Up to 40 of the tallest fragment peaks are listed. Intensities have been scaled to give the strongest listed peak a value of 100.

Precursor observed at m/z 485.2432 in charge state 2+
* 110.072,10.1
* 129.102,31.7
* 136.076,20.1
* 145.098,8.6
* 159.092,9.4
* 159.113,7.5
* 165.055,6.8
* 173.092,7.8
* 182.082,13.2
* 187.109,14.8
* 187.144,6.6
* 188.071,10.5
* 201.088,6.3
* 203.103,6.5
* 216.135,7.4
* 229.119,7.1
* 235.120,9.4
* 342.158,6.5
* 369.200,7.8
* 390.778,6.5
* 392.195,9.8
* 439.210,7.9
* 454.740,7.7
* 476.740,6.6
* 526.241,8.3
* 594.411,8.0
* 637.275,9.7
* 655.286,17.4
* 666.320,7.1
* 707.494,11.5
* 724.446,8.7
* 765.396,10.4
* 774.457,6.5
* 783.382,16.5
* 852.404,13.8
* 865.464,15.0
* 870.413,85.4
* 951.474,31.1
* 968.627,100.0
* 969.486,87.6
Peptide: VSKESPHW (high)
Molecular formula: C44H64N12O13
Calculated mass: 968.4716 Da
Precursor error: +0.3 ppm
Explained intensity: 47%
Backbone bonds with an ion: 7 of 7
Residues the ladder does not order: none
Marked peaks: p 969.486, y7 870.413, y5 655.286, y6 783.382, b2 187.109, y7-H2O 852.404, b7 765.396, imm. H 110.072, y6(2+) 392.195, y5-H2O 637.275, imm. W 159.092, y4 526.241, y3 439.210, a2 159.113, y2 342.158

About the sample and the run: The specimen is from Homo sapiens. Recorded for this sample: material: primary tumor tissue (colon); clinical group: colorectal adenocarcinoma; extract: HLA class I peptides (W6/32 immunoprecipitation). The analysis was done without digesting the sample with a protease. Which instrument? Orbitrap Ascend.